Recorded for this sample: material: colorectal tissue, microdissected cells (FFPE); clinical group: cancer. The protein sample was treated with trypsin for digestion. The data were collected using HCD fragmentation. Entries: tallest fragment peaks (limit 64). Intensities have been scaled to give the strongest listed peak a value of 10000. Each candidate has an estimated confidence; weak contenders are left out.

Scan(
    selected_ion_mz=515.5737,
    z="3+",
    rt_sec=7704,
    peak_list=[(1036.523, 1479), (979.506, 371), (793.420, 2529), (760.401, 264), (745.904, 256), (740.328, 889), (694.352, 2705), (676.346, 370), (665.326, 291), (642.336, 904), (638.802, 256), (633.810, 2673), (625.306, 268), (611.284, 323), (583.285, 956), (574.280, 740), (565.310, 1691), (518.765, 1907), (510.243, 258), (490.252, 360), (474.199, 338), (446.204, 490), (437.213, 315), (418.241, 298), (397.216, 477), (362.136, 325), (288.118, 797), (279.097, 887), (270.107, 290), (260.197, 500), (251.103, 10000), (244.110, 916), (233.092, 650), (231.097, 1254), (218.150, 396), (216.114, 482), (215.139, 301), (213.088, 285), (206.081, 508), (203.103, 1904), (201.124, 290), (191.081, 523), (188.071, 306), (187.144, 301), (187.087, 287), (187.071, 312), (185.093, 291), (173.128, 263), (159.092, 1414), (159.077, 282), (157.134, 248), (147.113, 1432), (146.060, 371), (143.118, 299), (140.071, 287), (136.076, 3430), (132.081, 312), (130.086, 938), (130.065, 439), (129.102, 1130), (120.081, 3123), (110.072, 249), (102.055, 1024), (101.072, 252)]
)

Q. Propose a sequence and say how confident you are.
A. DYTEGWVEFRDK
Certainty: very high, 99%
Next best: n/a

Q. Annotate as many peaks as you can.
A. 147.113 (y_1 +K); 418.241 (y_3 +RD); 565.310 (y_4 +F); 694.352 (y_5 +E); 793.420 (y_6 +V); 397.216 (y_6++); 979.506 (y_7 +W); 490.252 (y_7++); 1036.523 (y_8 +G); 518.765 (y_8++); 583.285 (y_9++ +E); 633.810 (y_10++ +T); 279.097 (b_2 +DY); 129.102 (y_1-H2O); 130.086 (y_1-NH3); 676.346 (y_5-H2O); 574.280 (y_9-H2O++); 362.136 (b_3-H2O); 251.103 (a_2); 159.077 (int. EG-CO); 187.071 (int. EG); 203.103 (int. TE-CO); 213.088 (int. TE-H2O); 216.114 (int. GW-CO); 231.097 (int. TE); 244.110 (int. GW); 270.107 (int. TEG-H2O); 288.118 (int. TEG); 474.199 (int. TEGW); 102.055 (E immonium); 120.081 (F immonium); 136.076 (Y immonium); 159.092 (W immonium)